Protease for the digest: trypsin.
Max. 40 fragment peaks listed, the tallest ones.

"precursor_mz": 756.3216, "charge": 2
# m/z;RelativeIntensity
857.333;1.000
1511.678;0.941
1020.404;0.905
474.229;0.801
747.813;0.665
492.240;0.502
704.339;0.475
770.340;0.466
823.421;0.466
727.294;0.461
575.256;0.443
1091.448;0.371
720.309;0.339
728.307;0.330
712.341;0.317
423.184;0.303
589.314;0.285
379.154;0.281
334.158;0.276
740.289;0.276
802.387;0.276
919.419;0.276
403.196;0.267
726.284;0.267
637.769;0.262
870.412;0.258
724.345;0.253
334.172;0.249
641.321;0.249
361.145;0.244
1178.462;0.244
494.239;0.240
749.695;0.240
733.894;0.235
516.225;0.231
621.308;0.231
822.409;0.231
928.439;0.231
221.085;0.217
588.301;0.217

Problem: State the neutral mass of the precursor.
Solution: M = (m/z − 1.00728) × 2 = 1510.629 Da.

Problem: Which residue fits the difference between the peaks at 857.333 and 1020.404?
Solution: The interval measures 163.071 and matches tyrosine (Y), residue mass 163.063.

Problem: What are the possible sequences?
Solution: GYISAYMSTDM[Oxidation]EK [very high]

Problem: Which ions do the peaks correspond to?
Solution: 334.172 [b3], 403.196 [b4-H2O], 423.184 [y3], 474.229 [b5-H2O], 492.240 [b5], 637.769 [y11-NH3++], 726.284 [y6], 747.813 [precursor-NH3++], 857.333 [y7], 1020.404 [y8], 1091.448 [y9], 1178.462 [y10]

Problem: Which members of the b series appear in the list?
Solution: b3 and b5.

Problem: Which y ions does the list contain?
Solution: y3, y6, y7, y8, y9 and y10.